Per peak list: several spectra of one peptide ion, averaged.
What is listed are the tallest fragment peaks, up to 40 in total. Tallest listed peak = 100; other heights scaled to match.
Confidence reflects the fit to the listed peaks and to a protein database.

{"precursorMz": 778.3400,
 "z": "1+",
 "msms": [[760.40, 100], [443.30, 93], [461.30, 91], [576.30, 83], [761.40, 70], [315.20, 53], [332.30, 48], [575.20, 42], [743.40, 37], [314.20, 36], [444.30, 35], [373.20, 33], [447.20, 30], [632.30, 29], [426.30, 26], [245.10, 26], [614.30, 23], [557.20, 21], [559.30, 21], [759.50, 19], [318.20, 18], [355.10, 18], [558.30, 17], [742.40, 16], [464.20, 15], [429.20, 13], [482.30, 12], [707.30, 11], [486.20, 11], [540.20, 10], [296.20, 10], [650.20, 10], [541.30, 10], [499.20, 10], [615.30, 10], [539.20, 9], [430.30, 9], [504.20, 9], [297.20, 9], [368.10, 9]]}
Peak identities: 332.30 (y3 +QGK), 461.30 (y4 +E), 576.30 (y5 +D), 707.30 (y6 +M), 318.20 (b3 +AMD), 447.20 (b4 +E), 575.20 (b5 +Q), 632.30 (b6 +G), 314.20 (y3-H2O), 315.20 (y3-NH3), 443.30 (y4-H2O), 559.30 (y5-NH3), 429.20 (b4-H2O), 557.20 (b5-H2O), 614.30 (b6-H2O), 760.40 (precursor-H2O), 444.30 (y4-H2O isotope), 615.30 (b6-H2O isotope)
Potential peptides:
1. AMDEQGK	0.99
Modifications: none
Theoretical neutral mass: 777.3327 Da
Cleavages seen: 6 of 6
Protein match: DNA-binding protein H-NS (hns, P0ACF8)
Protein positions: 122-128
Organism: Escherichia coli

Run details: Organism of origin: Escherichia coli. Spectra were acquired by CID fragmentation. Fragment masses are of low resolution, good to about 0.5 m/z.